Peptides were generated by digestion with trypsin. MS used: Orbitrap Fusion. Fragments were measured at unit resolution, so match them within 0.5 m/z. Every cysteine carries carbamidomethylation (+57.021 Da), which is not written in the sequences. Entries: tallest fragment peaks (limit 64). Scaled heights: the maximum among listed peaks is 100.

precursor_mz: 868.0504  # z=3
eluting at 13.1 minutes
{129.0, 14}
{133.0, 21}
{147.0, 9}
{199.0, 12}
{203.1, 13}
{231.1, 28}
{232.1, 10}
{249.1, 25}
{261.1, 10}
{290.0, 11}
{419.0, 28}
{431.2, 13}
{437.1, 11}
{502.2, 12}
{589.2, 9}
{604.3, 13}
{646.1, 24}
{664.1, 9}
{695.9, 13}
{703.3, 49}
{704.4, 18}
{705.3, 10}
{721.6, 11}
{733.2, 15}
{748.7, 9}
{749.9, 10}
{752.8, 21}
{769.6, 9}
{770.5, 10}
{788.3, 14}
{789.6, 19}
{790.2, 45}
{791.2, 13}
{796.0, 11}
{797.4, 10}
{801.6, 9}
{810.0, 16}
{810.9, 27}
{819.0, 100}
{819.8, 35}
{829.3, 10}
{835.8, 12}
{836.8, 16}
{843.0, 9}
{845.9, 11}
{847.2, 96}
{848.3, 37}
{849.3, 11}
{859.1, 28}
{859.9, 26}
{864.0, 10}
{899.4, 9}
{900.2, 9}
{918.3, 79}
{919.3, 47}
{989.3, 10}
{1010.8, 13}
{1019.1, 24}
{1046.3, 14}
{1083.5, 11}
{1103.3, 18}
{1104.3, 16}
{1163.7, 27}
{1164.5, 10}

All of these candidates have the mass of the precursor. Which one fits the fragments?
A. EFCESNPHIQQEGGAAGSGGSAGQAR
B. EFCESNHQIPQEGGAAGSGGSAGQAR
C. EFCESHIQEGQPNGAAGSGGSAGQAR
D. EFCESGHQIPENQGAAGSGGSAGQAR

Chosen: A (EFCESNPHIQQEGGAAGSGGSAGQAR). b and y ions matched in the spectrum: 19 for A, 17 for B, 16 for C and 15 for D.

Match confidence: secure
Labelled peaks: 431.2 [y4], 502.2 [y5], 589.2 [y6], 646.1 [y7], 703.3 [y8], 790.2 [y9], 847.2 [y10], 918.3 [y11], 989.3 [y12], 1046.3 [y13], 1103.3 [y14], 801.6 [y18++], 1019.1 [y22++], 1083.5 [y23++], 1163.7 [y24++], 437.1 [b3], 843.0 [b15++], 829.3 [y10-H2O], 900.2 [y11-H2O], 419.0 [b3-H2O], 249.1 [a2], 704.4 [y8 13C], 791.2 [y9 13C], 848.3 [y10 13C], 919.3 [y11 13C], 1104.3 [y14 13C]